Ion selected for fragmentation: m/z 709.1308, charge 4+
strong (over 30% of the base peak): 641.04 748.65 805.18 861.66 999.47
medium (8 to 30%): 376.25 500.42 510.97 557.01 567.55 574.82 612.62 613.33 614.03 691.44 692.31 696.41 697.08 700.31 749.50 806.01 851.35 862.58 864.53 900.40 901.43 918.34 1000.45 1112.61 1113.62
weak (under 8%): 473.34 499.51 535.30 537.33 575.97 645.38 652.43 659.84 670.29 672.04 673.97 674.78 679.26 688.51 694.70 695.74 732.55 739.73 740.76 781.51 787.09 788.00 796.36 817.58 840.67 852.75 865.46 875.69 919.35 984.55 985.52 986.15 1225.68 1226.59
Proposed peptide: (tmt)-YNYDDVLLLSQFIRPHGGMLPR 0.99
Modifications: a TMT 6/10/11-plex tag on the N-terminus; Error: -0.2 ppm; Matched intensity: 62%; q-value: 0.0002; Source protein: Large ribosomal subunit protein mL66 (MRPS18A, Q9NVS2); Residues: 81-102
Ions assigned:
b6^2+: 500.42
y9^2+: 510.97
b7^2+: 557.01
y10^2+: 567.55
y15^3+: 574.82
y16^3+: 612.62
y6-17 or b8^2+: 613.33
y11^2+: 641.04
b3-18: 652.43
b3: 670.29
y13^2+: 748.65
y14^2+: 805.18
b12^2+: 851.35
y15^2+: 861.66
y8: 864.53
y8 isotope: 865.46
b5: 900.40
b5 isotope: 901.43
y16^2+: 918.34
b6: 999.47
b6 isotope: 1000.45
b7: 1112.61
b7 isotope: 1113.62
b8: 1225.68

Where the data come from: Source organism: Homo sapiens. Proteins were digested with trypsin. Recorded with CID fragmentation (instrument: Orbitrap Fusion Lumos). Fragment tolerance: 0.5 m/z.